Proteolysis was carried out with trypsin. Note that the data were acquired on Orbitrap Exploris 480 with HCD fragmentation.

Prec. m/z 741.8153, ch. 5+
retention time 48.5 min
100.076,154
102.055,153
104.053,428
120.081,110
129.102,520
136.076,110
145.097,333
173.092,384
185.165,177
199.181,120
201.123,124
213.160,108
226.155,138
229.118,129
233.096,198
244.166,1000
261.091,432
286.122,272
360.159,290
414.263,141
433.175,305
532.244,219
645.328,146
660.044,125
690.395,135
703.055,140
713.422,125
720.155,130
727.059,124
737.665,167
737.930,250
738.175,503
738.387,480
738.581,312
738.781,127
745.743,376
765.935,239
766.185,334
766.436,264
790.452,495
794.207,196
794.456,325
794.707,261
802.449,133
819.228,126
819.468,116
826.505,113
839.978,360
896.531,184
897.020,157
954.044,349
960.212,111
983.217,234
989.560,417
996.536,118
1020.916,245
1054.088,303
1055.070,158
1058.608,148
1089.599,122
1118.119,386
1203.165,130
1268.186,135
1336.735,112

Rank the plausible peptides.
ATMEVILATKIEGLGAEADLVTVKAGYGRNYLIPK
Certainty: 99%
Close rivals: none in contention

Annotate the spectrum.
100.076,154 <unknown>
102.055,153 <Imm-E>
104.053,428 <Imm-M>
120.081,110 <unknown>
129.102,520 <y1-H2O>
136.076,110 <Imm-Y>
145.097,333 <a2>
173.092,384 <b2>
185.165,177 <internal VI-CO>
199.181,120 <unknown>
201.123,124 <internal VT>
213.160,108 <internal VI>
226.155,138 <y2-H2O>
229.118,129 <internal EV>
233.096,198 <internal TM>
244.166,1000 <y2>
261.091,432 <internal ME>
286.122,272 <b3-H2O>
360.159,290 <internal MEV>
414.263,141 <unknown>
433.175,305 <b4>
532.244,219 <b5>
645.328,146 <b6>
660.044,125 <y18^3>
690.395,135 <y12^2>
703.055,140 <y19^3>
713.422,125 <unknown>
720.155,130 <unknown>
727.059,124 <unknown>
737.665,167 <unknown>
737.930,250 <unknown>
738.175,503 <unknown>
738.387,480 <unknown>
738.581,312 <unknown>
738.781,127 <unknown>
745.743,376 <y21^3>
765.935,239 <unknown>
766.185,334 <unknown>
766.436,264 <unknown>
790.452,495 <y14^2>
794.207,196 <unknown>
794.456,325 <unknown>
794.707,261 <unknown>
802.449,133 <y23^3>
819.228,126 <unknown>
819.468,116 <unknown>
826.505,113 <unknown>
839.978,360 <y15^2>
896.531,184 <y16^2>
897.020,157 <unknown>
954.044,349 <y17^2>
960.212,111 <unknown>
983.217,234 <y28^3>
989.560,417 <y18^2>
996.536,118 <unknown>
1020.916,245 <y29^3>
1054.088,303 <y19^2>
1055.070,158 <b21-NH3^2>
1058.608,148 <unknown>
1089.599,122 <y20^2>
1118.119,386 <y21^2>
1203.165,130 <y23^2>
1268.186,135 <unknown>
1336.735,112 <unknown>

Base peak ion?
The m/z 244.166 peak is y2, meaning the last 2 residues (PK), charge 1+.

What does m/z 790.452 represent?
At m/z 790.452: y14^2, corresponding to the last 14 residues (TVKAGYGRNYLIPK), charge 2+.

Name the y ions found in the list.
y2, y12, y14, y15, y16, y17, y18, y19, y20, y21, y23, y28 and y29.

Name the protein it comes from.
Large ribosomal subunit protein bL9 (rplI, B2URE5), residues 2 to 36.